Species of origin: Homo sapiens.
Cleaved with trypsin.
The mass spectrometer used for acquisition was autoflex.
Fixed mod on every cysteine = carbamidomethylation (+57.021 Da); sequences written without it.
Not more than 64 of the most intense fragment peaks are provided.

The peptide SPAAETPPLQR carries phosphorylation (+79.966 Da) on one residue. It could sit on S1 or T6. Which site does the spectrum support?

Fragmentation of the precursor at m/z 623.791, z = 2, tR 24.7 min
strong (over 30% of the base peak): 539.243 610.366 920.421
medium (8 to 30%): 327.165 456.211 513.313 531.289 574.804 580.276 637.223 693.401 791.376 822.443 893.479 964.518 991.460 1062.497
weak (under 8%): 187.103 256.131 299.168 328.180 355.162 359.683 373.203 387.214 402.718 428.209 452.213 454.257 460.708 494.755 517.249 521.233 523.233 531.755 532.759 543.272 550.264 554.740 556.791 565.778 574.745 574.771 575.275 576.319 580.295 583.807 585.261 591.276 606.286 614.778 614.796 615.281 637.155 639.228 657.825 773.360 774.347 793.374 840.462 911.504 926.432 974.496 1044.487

SPAAET(ph)PPLQR, modified at T6. There is a fit between y10++ at 580.276, y7 at 920.421 and y8 at 991.460 and T6, and none between y10++ at 580.276, y7 at 920.421 and y8 at 991.460 and S1.

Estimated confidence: near certain, 99%
Ions assigned: 513.313 (y4) | 610.366 (y5) | 791.376 (y6) | 920.421 (y7) | 460.708 (y7++) | 991.460 (y8) | 1062.497 (y9) | 531.755 (y9++) | 580.276 (y10++) | 256.131 (b3) | 327.165 (b4) | 456.211 (b5) | 637.223 (b6) | 693.401 (y6-H3PO4) | 773.360 (y6-H2O) | 774.347 (y6-NH3) | 822.443 (y7-H3PO4) | 893.479 (y8-H3PO4) | 964.518 (y9-H3PO4) | 1044.487 (y9-H2O) | 523.233 (y9-NH3++) | 531.289 (y10-H3PO4++) | 539.243 (b6-H3PO4) | 974.496 (b10-H3PO4) | 574.804 (p-H3PO4++) | 614.796 (p-H2O++) | 615.281 (p-NH3++)